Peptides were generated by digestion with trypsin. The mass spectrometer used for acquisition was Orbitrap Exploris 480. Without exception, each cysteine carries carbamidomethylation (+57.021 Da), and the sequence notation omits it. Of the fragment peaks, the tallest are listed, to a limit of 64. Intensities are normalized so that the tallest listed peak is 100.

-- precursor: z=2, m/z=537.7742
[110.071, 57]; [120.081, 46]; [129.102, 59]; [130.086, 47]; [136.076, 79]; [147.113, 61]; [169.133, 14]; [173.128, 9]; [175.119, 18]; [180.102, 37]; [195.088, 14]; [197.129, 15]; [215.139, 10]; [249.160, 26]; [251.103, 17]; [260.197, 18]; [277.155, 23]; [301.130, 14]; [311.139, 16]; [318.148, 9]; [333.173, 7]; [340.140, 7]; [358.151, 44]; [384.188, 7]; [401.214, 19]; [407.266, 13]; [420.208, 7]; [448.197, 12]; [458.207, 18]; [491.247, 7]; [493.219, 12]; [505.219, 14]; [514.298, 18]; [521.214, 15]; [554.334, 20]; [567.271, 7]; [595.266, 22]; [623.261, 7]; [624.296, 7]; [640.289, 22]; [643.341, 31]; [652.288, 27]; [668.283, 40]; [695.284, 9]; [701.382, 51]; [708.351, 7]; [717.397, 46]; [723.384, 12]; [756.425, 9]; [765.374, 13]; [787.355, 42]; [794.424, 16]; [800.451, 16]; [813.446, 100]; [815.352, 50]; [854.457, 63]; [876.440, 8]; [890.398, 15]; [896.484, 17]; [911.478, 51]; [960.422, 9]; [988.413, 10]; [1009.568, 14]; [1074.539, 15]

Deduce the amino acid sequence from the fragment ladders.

Precursor (2+) at m/z 537.7742: neutral mass 1073.534 Da.

y ladder from the C-terminus, baseline water + proton = 19.018:
y1 147.113: +128.095 = K
y2 260.197: +113.084 = L/I
y3 407.266: +147.069 = F
y4 554.334: +147.068 = F
y5 717.397: +163.063 = Y
y6 854.457: +137.060 = H
y7 911.478: +57.021 = G
MH+ minus the last y ion: 163.06 = Y

b series, read from the N-terminus, starting from a proton (1.007):
b? 358.151: +357.144 = a gap, left open
b? 521.214: +163.063 = Y
b? 668.283: +147.069 = F
b? 815.352: +147.069 = F
Last b ion to whole peptide (MH+, less water): 241.18 = a gap that fits K + L/I (order open)

The matching peptide is YGHYFFIK; 1073.533 Da is its calculated mass. The masses do not tell L from I, so that choice is not read from the ladders.

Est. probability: 99%
Matched peaks:
136.076,Y immonium
854.457,y6
147.113,y1
129.102,y1-H2O
110.071,H immonium
911.478,y7
815.352,b6
130.086,y1-NH3
717.397,y5
120.081,F immonium
358.151,b3
787.355,a6
668.283,b5
640.289,a5
595.266,internal-HYFF
554.334,y4
260.197,y2
458.207,internal-YFF
311.139,internal-YF
521.214,b4
1074.539,p
195.088,internal-GH
301.130,internal-HY
505.219,internal-GHYF
407.266,y3
448.197,internal-HYF
493.219,a4
340.140,b3-H2O